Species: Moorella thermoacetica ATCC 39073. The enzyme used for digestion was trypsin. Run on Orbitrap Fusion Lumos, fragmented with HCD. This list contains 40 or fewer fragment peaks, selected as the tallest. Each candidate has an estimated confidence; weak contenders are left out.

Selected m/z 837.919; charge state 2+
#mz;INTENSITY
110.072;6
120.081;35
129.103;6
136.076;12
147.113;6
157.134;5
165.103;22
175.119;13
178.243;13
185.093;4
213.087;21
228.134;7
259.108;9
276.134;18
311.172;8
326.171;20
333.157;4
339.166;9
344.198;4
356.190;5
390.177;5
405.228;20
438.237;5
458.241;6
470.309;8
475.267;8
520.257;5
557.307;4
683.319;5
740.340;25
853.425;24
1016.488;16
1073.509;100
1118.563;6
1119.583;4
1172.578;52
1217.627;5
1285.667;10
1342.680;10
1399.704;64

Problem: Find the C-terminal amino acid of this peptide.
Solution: R = arginine.

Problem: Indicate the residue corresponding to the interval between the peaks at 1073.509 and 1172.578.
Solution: The spacing of 99.069 matches valine (V), whose residue mass is 99.068.

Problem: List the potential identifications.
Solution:
- FQGGLVGYLGYDMVR	99%

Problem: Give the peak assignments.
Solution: [(120.081, "F immonium"), (136.076, "Y immonium"), (175.119, "y1"), (228.134, "int(GGL)"), (259.108, "b2-NH3"), (276.134, "b2"), (333.157, "b3"), (356.190, "int(QGGL)"), (390.177, "b4"), (405.228, "y3"), (520.257, "y4"), (683.319, "y5"), (740.340, "y6"), (853.425, "y7"), (1016.488, "y8"), (1073.509, "y9"), (1172.578, "y10"), (1285.667, "y11"), (1342.680, "y12"), (1399.704, "y13")]